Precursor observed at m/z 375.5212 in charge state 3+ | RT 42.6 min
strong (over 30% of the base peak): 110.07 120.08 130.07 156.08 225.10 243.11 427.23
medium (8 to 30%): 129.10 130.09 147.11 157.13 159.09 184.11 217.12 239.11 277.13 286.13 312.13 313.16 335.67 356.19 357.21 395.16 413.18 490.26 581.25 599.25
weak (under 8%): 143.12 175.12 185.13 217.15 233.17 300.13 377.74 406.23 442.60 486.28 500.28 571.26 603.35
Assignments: 156.08: y1 +H, 243.11: y2 +S, 356.19: y3 +L, 427.23: y4 +A, 312.13: b3 +SSH, 413.18: b4 +T, 599.25: b5 +W, 300.13: b5 2+, 225.10: y2-H2O, 395.16: b4-H2O, 581.25: b5-H2O, 571.26: a5, 157.13: int. AL-CO, 185.13: int. AL, 239.11: int. HT, 110.07: immonium H, 159.09: immonium W
Leading candidate: SSHTWVALSH, secure
Modifications: none; Calculated monoisotopic mass: 1123.5411 Da; Mass error: +0.6 ppm; Intensity explained: 62%; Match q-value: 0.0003; Species: Mus musculus; Stretches of unproven order: S1-H3

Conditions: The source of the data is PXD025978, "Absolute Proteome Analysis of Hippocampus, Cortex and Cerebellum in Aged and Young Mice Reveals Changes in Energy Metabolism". The biological material was derived from Mus musculus. Sample details: strain: C57BL/10J; extract: SDS lysate, MED FASP LysC and trypsin digest. enzyme=trypsin. The peptide ions were fragmented by HCD; the mass spectrometer was Q Exactive HF.